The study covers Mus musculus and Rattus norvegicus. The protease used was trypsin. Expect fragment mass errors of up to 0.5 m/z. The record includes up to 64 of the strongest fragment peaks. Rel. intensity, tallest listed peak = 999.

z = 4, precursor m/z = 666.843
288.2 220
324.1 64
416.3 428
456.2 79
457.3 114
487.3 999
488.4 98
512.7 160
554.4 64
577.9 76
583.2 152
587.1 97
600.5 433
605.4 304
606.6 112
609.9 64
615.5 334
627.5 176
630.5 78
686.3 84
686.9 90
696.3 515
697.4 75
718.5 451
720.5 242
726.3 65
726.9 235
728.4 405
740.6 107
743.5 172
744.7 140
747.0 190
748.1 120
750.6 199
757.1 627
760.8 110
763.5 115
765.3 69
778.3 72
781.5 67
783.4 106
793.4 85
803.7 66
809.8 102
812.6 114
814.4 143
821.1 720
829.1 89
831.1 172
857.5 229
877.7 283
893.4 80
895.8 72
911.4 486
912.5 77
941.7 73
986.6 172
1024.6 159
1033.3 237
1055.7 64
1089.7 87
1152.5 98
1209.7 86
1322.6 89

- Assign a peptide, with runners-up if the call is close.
  YC[Carbamidomethyl]MQLSQIQGLIGSVEEQLAQLR (99%)

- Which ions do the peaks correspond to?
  {"487.3": "y4", "821.1": "y15 2+", "757.1": "y14 2+", "696.3": "b5", "911.4": "b7", "718.5": "b12 2+", "600.5": "y5", "416.3": "y3", "728.4": "y6 or y13 2+", "615.5": "y11 2+", "605.4": "b10 2+", "877.7": "y16 2+", "1033.3": "b18 2+ or y19-NH3 2+", "857.5": "y7", "288.2": "y2", "747.0": "b13 2+", "986.6": "y8", "831.1": "b15-H2O 2+", "583.2": "b4", "783.4": "b6", "488.4": "y4 isotope", "1152.5": "b9", "587.1": "y10 2+", "1322.6": "b11", "1089.7": "b19 2+", "893.4": "b7-H2O", "456.2": "b7 2+", "912.5": "b7 isotope", "697.4": "b5 isotope", "941.7": "y17 2+", "765.3": "b6-H2O", "781.5": "b14-H2O 2+", "324.1": "b2"}

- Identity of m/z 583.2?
  At m/z 583.2 the ion is b4, which denotes the first 4 residues (YCMQ), charge 1+.

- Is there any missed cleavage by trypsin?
  None were missed.